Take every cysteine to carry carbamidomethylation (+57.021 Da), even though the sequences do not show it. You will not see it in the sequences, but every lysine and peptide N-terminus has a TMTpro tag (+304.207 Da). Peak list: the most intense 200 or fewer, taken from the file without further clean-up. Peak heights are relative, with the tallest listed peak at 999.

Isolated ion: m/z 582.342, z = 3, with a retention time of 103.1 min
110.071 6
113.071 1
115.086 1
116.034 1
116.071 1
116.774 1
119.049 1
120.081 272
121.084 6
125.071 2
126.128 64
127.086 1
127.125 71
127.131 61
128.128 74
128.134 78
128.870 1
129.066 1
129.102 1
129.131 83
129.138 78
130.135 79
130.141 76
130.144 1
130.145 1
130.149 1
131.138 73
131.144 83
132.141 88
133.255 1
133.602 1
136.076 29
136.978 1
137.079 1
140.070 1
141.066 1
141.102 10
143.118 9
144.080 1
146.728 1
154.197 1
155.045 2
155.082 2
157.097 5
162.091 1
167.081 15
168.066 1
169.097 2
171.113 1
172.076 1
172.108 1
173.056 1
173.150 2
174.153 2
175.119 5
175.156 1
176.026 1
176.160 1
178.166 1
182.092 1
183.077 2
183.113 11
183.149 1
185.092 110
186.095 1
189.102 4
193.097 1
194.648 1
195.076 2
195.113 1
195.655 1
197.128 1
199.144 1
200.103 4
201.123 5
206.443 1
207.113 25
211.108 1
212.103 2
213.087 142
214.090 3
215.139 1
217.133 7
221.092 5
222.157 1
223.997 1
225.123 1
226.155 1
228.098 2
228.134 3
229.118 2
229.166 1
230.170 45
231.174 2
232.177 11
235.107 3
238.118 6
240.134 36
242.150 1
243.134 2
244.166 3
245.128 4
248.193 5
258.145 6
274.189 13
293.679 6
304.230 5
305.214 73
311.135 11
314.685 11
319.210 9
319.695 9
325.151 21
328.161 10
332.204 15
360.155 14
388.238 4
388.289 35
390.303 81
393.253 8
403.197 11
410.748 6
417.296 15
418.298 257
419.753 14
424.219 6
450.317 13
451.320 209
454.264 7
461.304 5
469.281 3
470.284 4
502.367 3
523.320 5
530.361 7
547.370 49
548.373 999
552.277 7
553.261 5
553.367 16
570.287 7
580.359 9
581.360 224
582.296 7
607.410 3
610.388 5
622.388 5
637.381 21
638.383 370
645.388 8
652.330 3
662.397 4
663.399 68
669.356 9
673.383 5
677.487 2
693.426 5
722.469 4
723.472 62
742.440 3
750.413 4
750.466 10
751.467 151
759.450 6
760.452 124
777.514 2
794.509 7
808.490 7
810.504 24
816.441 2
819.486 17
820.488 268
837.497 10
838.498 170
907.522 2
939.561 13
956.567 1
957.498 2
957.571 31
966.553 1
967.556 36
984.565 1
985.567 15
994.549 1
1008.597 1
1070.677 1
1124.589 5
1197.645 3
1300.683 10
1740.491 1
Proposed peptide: IYGISFPDPK
Match confidence: firm, 99%
PTMs: only the fixed ones
Elemental formula: C71[13C]14H131N13[15N]4O21
Calculated mass: 1744.0057 Da
Matched intensity: 84%
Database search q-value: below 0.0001
Protein match: Threonine--tRNA ligase 1, cytoplasmic (Tars1, Q9D0R2)
Residues: 296-305
Species: Mus musculus
Precursor neutral mass: 1744.004 Da
Stretches of unproven order: Y2-G3
Labelled peaks: 120.081 -> Imm-F, 121.084 -> Imm-F 13C, 126.128 -> reporter ion, 127.125 -> reporter ion, 127.131 -> reporter ion, 128.128 -> reporter ion, 128.134 -> reporter ion, 129.131 -> reporter ion, 129.138 -> reporter ion, 130.135 -> reporter ion, 130.141 -> reporter ion, 130.144 -> reporter ion, 130.145 -> reporter ion, 130.149 -> reporter ion, 131.138 -> reporter ion, 131.144 -> reporter ion, 132.141 -> reporter ion, 136.076 -> Imm-Y, 137.079 -> Imm-Y 13C, 143.118 -> int. GI-CO, 171.113 -> int. GI, 183.113 -> int. IS-H2O, 185.092 -> int. PD-CO, 186.095 -> int. PD-CO 13C, 193.097 -> int. YG-CO, 201.123 -> int. IS, 207.113 -> int. SF-CO, 213.087 -> int. PD, 214.090 -> int. PD 13C, 217.133 -> int. FP-CO, 221.092 -> int. YG, 235.107 -> int. SF, 240.134 -> int. GIS-H2O, 245.128 -> int. FP, 258.145 -> int. GIS, 305.214 -> whole tag, 332.204 -> y3^2+, 360.155 -> int. FPD, 390.303 -> a1, 418.298 -> b1, 451.320 -> y1, 454.264 -> y5^2+, 530.361 -> y2-H2O, 548.373 -> y2, 553.367 -> a2, 610.388 -> a3, 638.383 -> b3, 645.388 -> y3-H2O, 663.399 -> y3, 723.472 -> a4, 742.440 -> y4-H2O, 751.467 -> b4, 760.452 -> y4, 810.504 -> a5, 820.488 -> b5-H2O, 838.498 -> b5, 907.522 -> y5, 957.571 -> a6, 967.556 -> b6-H2O, 985.567 -> b6, 994.549 -> y6, 1197.645 -> b8

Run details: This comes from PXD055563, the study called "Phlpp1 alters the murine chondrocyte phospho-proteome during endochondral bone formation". The specimen is from Mus musculus. Experimental condition: material: chondrocytes; extract: total protein (unenriched); fraction: 05. The digest was prepared with trypsin. The instrument used was Orbitrap Fusion Lumos.